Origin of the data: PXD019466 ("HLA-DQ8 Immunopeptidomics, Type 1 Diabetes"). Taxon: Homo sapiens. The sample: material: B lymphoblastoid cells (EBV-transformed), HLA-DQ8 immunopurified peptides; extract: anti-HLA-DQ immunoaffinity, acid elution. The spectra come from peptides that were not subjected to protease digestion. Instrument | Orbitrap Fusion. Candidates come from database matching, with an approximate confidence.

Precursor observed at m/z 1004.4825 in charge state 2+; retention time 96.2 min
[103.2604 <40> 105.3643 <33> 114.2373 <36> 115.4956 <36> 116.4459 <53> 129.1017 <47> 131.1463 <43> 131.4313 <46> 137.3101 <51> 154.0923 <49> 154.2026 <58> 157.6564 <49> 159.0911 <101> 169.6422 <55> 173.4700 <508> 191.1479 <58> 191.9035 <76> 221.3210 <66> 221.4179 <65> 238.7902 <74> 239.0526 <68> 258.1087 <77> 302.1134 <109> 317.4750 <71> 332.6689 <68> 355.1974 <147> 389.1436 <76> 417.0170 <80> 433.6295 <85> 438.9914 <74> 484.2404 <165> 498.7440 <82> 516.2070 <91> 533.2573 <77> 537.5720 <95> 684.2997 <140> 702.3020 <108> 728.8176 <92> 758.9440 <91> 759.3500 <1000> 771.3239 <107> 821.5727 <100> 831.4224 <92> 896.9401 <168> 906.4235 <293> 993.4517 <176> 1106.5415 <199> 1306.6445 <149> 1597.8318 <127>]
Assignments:
| m/z | ion |
|---|---|
| 159.0911 | imm W |
| 258.1087 | y2-H2O |
| 302.1134 | internal WD |
| 355.1974 | internal PEK |
| 389.1436 | internal WDS |
| 484.2404 | internal PEKE |
| 516.2070 | b4 |
| 533.2573 | y4 |
| 684.2997 | b6-H2O |
| 702.3020 | b6 |
| 759.3500 | y6 |
| 771.3239 | b7-H2O |
| 906.4235 | y7 |
| 993.4517 | y8 |
| 1106.5415 | y9 |
| 1306.6445 | y11 |
Possible sequences:
* DVWDSVSIISFPEKEQE (fairly high, 90%)
Modified residues: none
Error: +1.6 ppm
Bond coverage: 7 of 16
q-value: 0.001
Protein: Interferon gamma receptor 2 (IFNGR2, P38484)
Organism: Homo sapiens
Residues the ladder does not order: D1-D4, S5-V6, S7-I8, P12-E13, K14-E17